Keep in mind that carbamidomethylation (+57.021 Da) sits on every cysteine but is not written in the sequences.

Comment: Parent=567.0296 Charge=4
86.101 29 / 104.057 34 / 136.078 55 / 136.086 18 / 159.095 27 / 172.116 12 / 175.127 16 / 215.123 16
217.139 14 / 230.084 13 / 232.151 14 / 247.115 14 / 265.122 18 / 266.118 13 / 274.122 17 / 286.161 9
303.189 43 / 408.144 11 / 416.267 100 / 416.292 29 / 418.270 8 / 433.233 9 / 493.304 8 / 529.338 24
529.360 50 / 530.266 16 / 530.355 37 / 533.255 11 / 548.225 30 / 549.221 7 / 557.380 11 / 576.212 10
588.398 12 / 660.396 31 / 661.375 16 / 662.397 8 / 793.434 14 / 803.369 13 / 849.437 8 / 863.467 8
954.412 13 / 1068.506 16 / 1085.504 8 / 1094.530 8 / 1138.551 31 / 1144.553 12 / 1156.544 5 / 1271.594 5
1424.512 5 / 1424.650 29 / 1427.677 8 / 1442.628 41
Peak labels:
y4	416.267
y5	529.338
y6	660.396
y18(2+)	1068.506
b3	408.144
b8	1085.504
b9	1156.544
b12	1442.628
b4-H2O	576.212
b7-H2O	954.412
b9-H2O	1138.551
b12-H2O	1424.650
a2	265.122
Y immonium	136.078
Peptide call: EYDWLQHLANDGYMLLAGR (0.90)
PTMs: none; Calculated monoisotopic mass: 2264.0684 Da; Mass error: +9.2 ppm; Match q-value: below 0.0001; Source protein: Midasin (MDN1, Q9NU22); Residues: 1291-1309; Species: Homo sapiens

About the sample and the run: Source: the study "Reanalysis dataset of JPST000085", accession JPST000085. The sample was taken from Homo sapiens. Deep single-shot proteome profiling of a human induced pluripotent stem cell line using a two-meter monolithic silica C18 capillary column without prefractionation. There are no experimental groups; runs appear to be repeated analyses of three samples. Conditions of this sample: strain: 585A1 induced pluripotent stem cell line; material: cells. The proteins underwent trypsin digestion. Acquired on TripleTOF 5600.